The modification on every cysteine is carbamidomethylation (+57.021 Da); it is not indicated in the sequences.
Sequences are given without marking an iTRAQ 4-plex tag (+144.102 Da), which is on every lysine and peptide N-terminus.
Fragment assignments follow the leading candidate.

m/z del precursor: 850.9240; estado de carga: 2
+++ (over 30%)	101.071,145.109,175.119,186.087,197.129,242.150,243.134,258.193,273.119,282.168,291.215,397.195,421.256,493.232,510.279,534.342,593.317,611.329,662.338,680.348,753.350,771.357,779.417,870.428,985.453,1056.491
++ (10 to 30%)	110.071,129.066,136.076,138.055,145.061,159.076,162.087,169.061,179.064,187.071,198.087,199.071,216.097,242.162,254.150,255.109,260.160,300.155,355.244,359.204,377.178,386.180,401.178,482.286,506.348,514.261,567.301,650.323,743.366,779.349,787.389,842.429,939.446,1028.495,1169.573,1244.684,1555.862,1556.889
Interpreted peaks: imm(Q) at 101.07; imm(H) at 110.07; int(SG) at 145.06; cleaved tag at 145.11; int(N(+0.98)A-CO) at 159.08; int(GQ) at 186.09; int(N(+0.98)A) at 187.07; int(QS-H2O) at 198.09; int(QS) at 216.10; y2-H2O at 242.15; y2-NH3 at 243.13; int(QSG-H2O) at 255.11; y2 at 260.16; int(QSG) at 273.12; b1 at 282.17; y3-NH3 at 300.16; b2 at 397.20; int(QSGQ) at 401.18; a3 at 482.29; b7++ at 493.23; b3 at 510.28; y5-H2O at 514.26; b4-H2O at 593.32; b4 at 611.33; a5 at 743.37; b5-H2O at 753.35; b5 at 771.36; a6 at 842.43; b6 at 870.43; b7 at 985.45; a8 at 1028.50; b8 at 1056.49; b9 at 1169.57
Peptide matches:
#1 HDLTCVN(+0.98)ALQSGQI - 99%
Precursor neutral mass: 1699.833 Da

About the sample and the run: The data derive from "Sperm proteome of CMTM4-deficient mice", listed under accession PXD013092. The sample comes from Mus musculus. The sample: material: sperm; itraq mix: Cmtm4 knockout and wild type. Digestion of the proteins employed trypsin. What were the spectra measured on? Q Exactive.